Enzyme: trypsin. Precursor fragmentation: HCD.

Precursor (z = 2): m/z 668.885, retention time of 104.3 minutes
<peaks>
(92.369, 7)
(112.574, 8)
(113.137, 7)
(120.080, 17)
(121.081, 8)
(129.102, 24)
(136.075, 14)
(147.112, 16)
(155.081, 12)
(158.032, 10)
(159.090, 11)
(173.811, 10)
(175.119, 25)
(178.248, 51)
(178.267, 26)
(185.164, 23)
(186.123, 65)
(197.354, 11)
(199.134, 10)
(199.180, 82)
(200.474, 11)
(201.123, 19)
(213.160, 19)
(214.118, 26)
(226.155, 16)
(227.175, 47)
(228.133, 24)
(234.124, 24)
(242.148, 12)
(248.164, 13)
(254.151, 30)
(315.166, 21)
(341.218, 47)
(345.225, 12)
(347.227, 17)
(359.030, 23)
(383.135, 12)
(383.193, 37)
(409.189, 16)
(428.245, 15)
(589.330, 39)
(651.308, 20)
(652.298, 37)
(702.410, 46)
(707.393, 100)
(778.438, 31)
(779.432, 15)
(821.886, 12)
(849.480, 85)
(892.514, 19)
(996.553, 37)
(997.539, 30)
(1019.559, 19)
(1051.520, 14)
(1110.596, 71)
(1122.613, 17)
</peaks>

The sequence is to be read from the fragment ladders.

Precursor record: m/z 668.885 | charge 2+ | neutral mass 1335.755 Da.

y ladder (C-terminus first), start = water + proton (19.018):
y1 147.112: +128.094 = K
y2 248.164: +101.052 = T
y3 347.227: +99.063 = V
y5 589.330: +242.103 = tentatively N + Q, order unknown
y6 702.410: +113.080 = L/I
y7 849.480: +147.070 = F
y8 996.553: +147.073 = F
y9 1110.596: +114.043 = N
Whole peptide (MH+) minus the last y ion: 226.17 = maybe L/I + L/I

b series from the N-terminal end, starting value H+ (1.007):
b2 227.175: +226.168 = maybe L/I + L/I
b3 341.218: +114.043 = N

Together the steps give [226.168 Da]NFFL[242.103 Da]VTK, with each open stretch written as its mass. L = Leu or Ile.

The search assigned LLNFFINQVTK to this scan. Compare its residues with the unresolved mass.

226.168: LL, 226.168 by calculation
242.103: NQ, 242.102 by calculation
Peptide mass: 1335.755 Da (calculated).

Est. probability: 99%
Peak labels:
mz,ion
147.11,y1
248.16,y2
347.23,y3
589.33,y5
702.41,y6
849.48,y7
996.55,y8
1110.60,y9
227.18,b2
341.22,b3
129.10,y1-H2O
199.18,a2
409.19,int. NFF
120.08,immonium F